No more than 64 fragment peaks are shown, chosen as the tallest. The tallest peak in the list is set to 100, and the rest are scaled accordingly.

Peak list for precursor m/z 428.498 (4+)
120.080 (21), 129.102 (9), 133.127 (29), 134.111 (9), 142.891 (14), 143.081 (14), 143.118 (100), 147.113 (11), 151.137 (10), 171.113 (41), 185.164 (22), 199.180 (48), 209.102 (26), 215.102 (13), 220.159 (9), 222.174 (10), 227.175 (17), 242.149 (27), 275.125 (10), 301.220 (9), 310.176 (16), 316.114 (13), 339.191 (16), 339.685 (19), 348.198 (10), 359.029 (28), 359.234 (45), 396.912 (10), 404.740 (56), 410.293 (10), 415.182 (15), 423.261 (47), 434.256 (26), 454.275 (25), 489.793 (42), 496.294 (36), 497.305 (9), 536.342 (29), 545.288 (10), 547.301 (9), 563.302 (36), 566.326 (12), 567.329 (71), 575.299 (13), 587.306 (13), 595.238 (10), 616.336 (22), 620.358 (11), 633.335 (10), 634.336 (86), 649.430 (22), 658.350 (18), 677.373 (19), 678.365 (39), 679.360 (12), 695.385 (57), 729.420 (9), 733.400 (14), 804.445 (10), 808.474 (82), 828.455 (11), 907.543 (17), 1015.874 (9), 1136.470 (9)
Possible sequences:
  SK(+4.03)VDEAVAVLQAHHAK(+4.03) [99%]
Formula: C74H115[2H]8N23O23
Theoretical neutral mass: 1709.9664 Da
Intensity explained: 66%
Cleavages seen: 13 of 15
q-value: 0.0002
Organism: Homo sapiens
Ion assignments: y1-H2O = 133.127, y1-NH3 = 134.111, int(AV-CO) = 143.118, y1 = 151.137, int(AV) = 171.113, int(AH) = 209.102, int(VD) = 215.102, b2 = 220.159, y2 = 222.174, int(LQ) = 242.149, int(HH) = 275.125, b3-H2O = 301.220, int(DEA) = 316.114, y6-NH3++ = 339.685, y6++ = 348.198, y3 = 359.234, y7++ = 404.740, int(VDEA) = 415.182, b4 = 434.256, y8++ = 454.275, y9++ = 489.793, y4 = 496.294, b5-H2O = 545.288, b5 = 563.302, y11-NH3++ = 566.326, y5 = 567.329, b6 = 634.336, y6-NH3 = 678.365, y6 = 695.385, b7 = 733.400, b8 = 804.445, y7 = 808.474, y8 = 907.543

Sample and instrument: The sample was prepared from Homo sapiens. The digesting enzyme was trypsin. Note that the data were acquired on Orbitrap Fusion with HCD fragmentation.